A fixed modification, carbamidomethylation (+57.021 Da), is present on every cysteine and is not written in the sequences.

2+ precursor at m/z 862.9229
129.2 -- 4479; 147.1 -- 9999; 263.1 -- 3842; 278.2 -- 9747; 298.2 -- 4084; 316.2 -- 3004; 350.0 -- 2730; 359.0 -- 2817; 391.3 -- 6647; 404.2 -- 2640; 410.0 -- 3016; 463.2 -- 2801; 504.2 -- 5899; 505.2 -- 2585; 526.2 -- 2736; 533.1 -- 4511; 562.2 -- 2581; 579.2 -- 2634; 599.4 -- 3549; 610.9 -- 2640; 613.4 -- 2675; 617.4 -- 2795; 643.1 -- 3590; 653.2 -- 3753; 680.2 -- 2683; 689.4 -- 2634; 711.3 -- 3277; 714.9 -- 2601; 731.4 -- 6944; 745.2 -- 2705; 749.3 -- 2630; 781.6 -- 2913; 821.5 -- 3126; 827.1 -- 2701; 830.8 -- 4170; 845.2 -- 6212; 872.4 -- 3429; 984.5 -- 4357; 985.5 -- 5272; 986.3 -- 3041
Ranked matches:
* LSDM[+15.9949]SGQQMNLLLMK - 80%
* LSDMSGQQM[+15.9949]NLLLMK - 15%
Too few site-determining ions to place the modification firmly.
Protein's organism: Mus musculus
Observed mass: 1723.831 Da
Peaks accounted for for the first candidate: 147.1 -> y1, 278.2 -> y2, 391.3 -> y3, 504.2 -> y4, 617.4 -> y5, 731.4 -> y6, 316.2 -> b3, 463.2 -> b4, 129.2 -> y1-H2O, 599.4 -> y5-H2O, 298.2 -> b3-H2O, 579.2 -> a6, 505.2 -> y4 isotope

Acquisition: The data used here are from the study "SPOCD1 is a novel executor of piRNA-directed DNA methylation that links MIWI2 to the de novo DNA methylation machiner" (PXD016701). The material is from Mus musculus. Sample conditions: material: foetal testis; time: embryonic day 16.5; genotype: wild type; treatment: benzonase; extract: anti-HA immunoprecipitation. The proteins underwent trypsin digestion. MS/MS on Orbitrap Fusion Lumos, fragmentation by HCD. Low-resolution MS/MS; allow 0.5 m/z on fragment masses.